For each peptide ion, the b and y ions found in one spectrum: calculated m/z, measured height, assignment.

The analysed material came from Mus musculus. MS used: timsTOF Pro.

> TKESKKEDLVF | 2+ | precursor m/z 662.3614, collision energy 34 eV
359.193; 0.815 <b3>
378.239; 0.519 <y3>
446.225; 0.642 <b4>
574.320; 0.617 <b5>
622.308; 0.284 <y5>
750.403; 0.383 <y6>
831.457; 0.543 <b7>
878.498; 0.358 <y7>
946.484; 0.432 <b8>
965.530; 1.000 <y8>
1059.568; 0.432 <b9>
1094.573; 0.605 <y9>

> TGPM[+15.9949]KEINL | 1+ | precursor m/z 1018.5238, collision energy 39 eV
359.229; 0.278 <y3>
531.260; 0.708 <b5>
660.302; 1.000 <b6>
773.386; 0.667 <b7>
860.455; 0.514 <y7>
887.429; 0.153 <b8>

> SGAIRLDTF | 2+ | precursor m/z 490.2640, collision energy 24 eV
329.182; 0.194 <b4>
382.161; 0.114 <y3>
485.283; 0.395 <b5>
495.245; 0.179 <y4>
598.367; 0.162 <b6>
651.346; 0.753 <y5>
713.394; 0.949 <b7>
764.430; 0.675 <y6>
814.442; 1.000 <b8>
835.467; 0.536 <y7>
892.489; 0.430 <y8>

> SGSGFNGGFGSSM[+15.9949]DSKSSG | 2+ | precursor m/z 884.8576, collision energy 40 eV
378.198; 0.570 <y4>
436.183; 0.727 <b5>
465.230; 1.000 <y5>
550.226; 0.207 <b6>
580.257; 0.884 <y6>
607.247; 0.579 <b7>
664.269; 0.405 <b8>
727.293; 0.512 <y7>
811.337; 0.240 <b9>
814.325; 0.645 <y8>
901.357; 0.281 <y9>
955.390; 0.248 <b11>
958.378; 0.413 <y10>

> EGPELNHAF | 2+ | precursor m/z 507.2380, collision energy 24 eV
374.182; 0.232 <y3>
413.167; 0.260 <b4>
488.225; 1.000 <y4>
526.251; 0.362 <b5>
601.309; 0.853 <y5>
730.352; 0.401 <y6>
777.353; 0.068 <b7>
827.405; 0.266 <y7>
848.390; 0.130 <b8>
884.426; 0.576 <y8>

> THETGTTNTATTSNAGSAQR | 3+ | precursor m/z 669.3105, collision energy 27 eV
303.178; 0.318 <y2>
352.178; 0.446 <y7^2>
368.156; 0.272 <b3>
374.215; 0.133 <y3>
395.694; 0.543 <y8^2>
421.686; 0.097 <b8^2>
446.218; 0.431 <y9^2>
461.247; 0.379 <y4>
469.204; 0.051 <b4>
472.209; 0.539 <b9^2>
496.741; 0.718 <y10^2>
507.728; 0.979 <b10^2>
518.268; 1.000 <y5>
526.226; 0.318 <b5>
532.260; 0.631 <y11^2>
558.252; 0.390 <b11^2>
582.784; 0.502 <y12^2>
589.305; 0.359 <y6>
608.776; 0.328 <b12^2>
627.273; 0.323 <b6>
652.292; 0.328 <b13^2>
703.348; 0.595 <y7>
709.313; 0.302 <b14^2>
728.321; 0.584 <b7>
744.832; 0.703 <b15^2>
773.342; 0.282 <b16^2>
790.380; 0.708 <y8>
816.858; 0.379 <b17^2>
842.364; 0.261 <b8>
884.409; 0.302 <y18^2>
891.428; 0.518 <y9>
916.406; 0.359 <b19^2>
943.412; 0.215 <b9>
992.476; 0.969 <y10>
1014.449; 0.308 <b10>
1063.513; 0.313 <y11>

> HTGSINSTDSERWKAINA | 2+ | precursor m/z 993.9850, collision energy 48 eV
388.219; 0.894 <y4>
496.251; 0.439 <b5>
610.294; 0.667 <b6>
697.326; 0.348 <b7>
702.393; 0.136 <y6>
798.374; 0.697 <b8>
858.494; 1.000 <y7>
913.401; 0.606 <b9>
987.537; 0.151 <y8>
1074.569; 0.394 <y9>

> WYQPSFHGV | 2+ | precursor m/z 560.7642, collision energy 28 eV
312.167; 0.089 <y3>
350.150; 0.317 <b2>
459.235; 0.076 <y4>
478.208; 0.383 <b3>
546.267; 0.162 <y5>
575.261; 0.103 <b4>
643.320; 1.000 <y6>
771.378; 0.209 <y7>
809.362; 0.083 <b6>
934.442; 0.153 <y8>
946.421; 0.042 <b7>

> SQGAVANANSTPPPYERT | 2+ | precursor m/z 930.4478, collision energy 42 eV
344.156; 0.733 <b4>
443.225; 0.500 <b5>
514.262; 0.578 <b6>
568.273; 0.355 <y4>
628.305; 0.433 <b7>
665.325; 0.755 <y5>
699.342; 1.000 <b8>
762.378; 0.778 <y6>
813.385; 0.522 <b9>
859.431; 0.478 <y7>
900.417; 0.278 <b10>
960.479; 0.433 <y8>
1001.465; 0.367 <b11>
1047.510; 0.800 <y9>